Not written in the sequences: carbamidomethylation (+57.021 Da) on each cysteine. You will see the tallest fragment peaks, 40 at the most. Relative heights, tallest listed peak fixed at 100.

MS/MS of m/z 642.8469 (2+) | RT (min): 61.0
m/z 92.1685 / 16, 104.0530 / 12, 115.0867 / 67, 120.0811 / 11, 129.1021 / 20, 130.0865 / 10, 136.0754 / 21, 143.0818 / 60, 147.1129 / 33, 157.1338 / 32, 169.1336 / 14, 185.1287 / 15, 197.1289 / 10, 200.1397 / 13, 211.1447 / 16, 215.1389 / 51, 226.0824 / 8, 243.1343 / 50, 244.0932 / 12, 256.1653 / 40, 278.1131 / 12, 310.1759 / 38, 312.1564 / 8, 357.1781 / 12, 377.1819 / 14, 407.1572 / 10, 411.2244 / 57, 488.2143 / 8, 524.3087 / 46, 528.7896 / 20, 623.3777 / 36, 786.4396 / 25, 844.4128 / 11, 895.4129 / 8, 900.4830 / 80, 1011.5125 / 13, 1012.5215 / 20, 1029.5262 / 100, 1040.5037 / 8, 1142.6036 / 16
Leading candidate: AAIENYVLTYK
Est. probability: 0.99
PTMs: none | Formula: C60H93N13O18 | Error: +2.4 ppm | Share of listed intensity explained: 84% | Cleavages seen: 9 of 10 | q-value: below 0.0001 | Protein match: Tenascin-R (Tnr, Q8BYI9) | Position in protein: 1066-1076 | Stretches of unproven order: none
Annotation:
a2 115.09
y1-H2O 129.10
y1-NH3 130.09
immonium Y 136.08
b2 143.08
y1 147.11
internal AI-CO 157.13
internal AI 185.13
internal LT-H2O 197.13
internal LT 215.14
internal EN-H2O 226.08
internal IE 243.13
internal EN 244.09
b3 256.17
internal NY 278.11
y2 310.18
internal IEN 357.18
internal NYV 377.18
internal ENY 407.16
y3 411.22
y4 524.31
y5 623.38
y6 786.44
y7 900.48
y8-H2O 1011.51
y8 1029.53
y9 1142.60

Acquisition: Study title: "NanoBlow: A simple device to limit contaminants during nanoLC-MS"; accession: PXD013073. Sample origin: Mus musculus. Conditions of this sample: material: brain tryptic digest; dose: 100 ng peptide injected. Digestion was done with trypsin. Setup: Q Exactive, HCD.